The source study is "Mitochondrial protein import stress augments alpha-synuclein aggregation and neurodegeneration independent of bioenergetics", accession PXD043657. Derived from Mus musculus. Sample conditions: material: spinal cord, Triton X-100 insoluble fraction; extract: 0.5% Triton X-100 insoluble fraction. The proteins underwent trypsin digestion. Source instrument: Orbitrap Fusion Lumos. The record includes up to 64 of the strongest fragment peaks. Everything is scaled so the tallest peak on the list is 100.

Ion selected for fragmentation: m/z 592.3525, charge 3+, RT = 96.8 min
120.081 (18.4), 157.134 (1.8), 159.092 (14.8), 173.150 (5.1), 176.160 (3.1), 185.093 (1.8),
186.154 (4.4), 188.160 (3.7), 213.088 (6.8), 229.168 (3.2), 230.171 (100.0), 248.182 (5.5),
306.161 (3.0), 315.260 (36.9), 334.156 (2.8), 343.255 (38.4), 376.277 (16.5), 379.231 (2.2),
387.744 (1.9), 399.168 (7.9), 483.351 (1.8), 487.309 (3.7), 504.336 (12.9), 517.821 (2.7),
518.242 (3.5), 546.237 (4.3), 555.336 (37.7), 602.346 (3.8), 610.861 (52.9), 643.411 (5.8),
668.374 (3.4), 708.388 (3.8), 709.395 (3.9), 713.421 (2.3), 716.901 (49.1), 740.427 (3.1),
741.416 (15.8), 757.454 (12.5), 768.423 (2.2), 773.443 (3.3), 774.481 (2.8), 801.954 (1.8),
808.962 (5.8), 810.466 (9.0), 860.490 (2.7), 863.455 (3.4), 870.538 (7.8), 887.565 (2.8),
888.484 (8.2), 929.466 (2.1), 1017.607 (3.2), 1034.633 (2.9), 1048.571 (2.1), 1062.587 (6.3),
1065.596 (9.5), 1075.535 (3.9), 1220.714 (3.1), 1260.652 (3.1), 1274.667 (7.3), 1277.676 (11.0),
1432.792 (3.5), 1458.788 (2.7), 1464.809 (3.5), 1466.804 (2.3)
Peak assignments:
- 120.081: immonium F
- 159.092: immonium W
- 185.093: internal-PD-CO
- 213.088: internal-PD
- 230.171: cleaved tag
- 306.161: internal-WF-CO
- 315.260: a1
- 334.156: internal-WF
- 343.255: b1
- 376.277: y1
- 379.231: y4-NH3++
- 387.744: y4++
- 399.168: internal-PDW
- 487.309: y2-NH3
- 504.336: y2
- 517.821: y6++
- 546.237: internal-PDWF
- 555.336: b3
- 602.346: y7-NH3++
- 610.861: y7++
- 643.411: y3-NH3
- 668.374: y8++
- 708.388: y9-NH3++
- 713.421: a4
- 716.901: y9++
- 741.416: b4
- 757.454: y4-NH3
- 774.481: y4
- 860.490: a5
- 870.538: y5-NH3
- 887.565: y5
- 888.484: b5
- 1017.607: y6-NH3
- 1034.633: y6
- 1220.714: y7
- 1432.792: y9
Candidate sequences:
#1 (+229.16)-IPDWFLNRQK(+229.16): 0.99
Mods: a TMT 6/10/11-plex tag on the N-terminus and a TMT 6/10/11-plex tag on K10; Theoretical neutral mass: 1774.0296 Da; Error: +3.4 ppm; Matched intensity: 81%; Observed mass: 1774.036 Da